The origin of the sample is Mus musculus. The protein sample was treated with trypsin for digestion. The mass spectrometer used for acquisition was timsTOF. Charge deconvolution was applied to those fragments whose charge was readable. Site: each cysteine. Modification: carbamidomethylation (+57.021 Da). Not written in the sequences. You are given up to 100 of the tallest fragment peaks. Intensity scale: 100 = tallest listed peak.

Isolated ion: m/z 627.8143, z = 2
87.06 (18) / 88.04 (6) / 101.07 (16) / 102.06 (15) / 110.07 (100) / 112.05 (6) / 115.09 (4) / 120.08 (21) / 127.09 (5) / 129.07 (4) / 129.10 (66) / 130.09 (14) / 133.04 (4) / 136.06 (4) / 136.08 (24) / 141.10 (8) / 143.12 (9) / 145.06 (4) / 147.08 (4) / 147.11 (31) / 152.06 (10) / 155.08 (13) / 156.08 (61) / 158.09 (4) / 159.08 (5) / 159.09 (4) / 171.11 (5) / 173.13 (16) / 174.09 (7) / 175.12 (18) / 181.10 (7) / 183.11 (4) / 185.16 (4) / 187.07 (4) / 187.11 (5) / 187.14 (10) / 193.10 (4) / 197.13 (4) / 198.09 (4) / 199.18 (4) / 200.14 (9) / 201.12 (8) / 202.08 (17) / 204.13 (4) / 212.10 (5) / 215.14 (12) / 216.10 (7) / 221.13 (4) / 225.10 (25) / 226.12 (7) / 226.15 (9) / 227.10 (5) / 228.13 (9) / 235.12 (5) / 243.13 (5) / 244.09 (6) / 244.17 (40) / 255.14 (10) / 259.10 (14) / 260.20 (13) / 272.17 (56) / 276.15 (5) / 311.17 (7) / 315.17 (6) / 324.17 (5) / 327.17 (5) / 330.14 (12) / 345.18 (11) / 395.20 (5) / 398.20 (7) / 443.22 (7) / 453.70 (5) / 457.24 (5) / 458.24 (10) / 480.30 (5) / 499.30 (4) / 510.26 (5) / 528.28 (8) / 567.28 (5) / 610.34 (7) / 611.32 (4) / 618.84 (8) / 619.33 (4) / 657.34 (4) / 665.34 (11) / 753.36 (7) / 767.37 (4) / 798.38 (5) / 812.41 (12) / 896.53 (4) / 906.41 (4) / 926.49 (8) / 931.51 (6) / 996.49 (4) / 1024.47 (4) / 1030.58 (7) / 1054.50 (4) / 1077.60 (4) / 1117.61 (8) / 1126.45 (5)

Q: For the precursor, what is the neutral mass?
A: Neutral mass: 1253.614 Da; formula: (m/z − 1.00728) × 2.

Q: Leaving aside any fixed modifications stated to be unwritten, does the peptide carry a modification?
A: No, none.

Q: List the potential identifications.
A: SGNALFHASTLH (99%)

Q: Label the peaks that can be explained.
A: imm. N 87.06; imm. H 110.07; imm. F 120.08; b(2) 145.06; y(1) 156.08; b(3) 259.10; y(6)-18^2 324.17; b(4) 330.14; y(4) 457.24; y(5)-18 510.26; y(5) 528.28; y(6) 665.34; b(8) 798.38; y(7) 812.41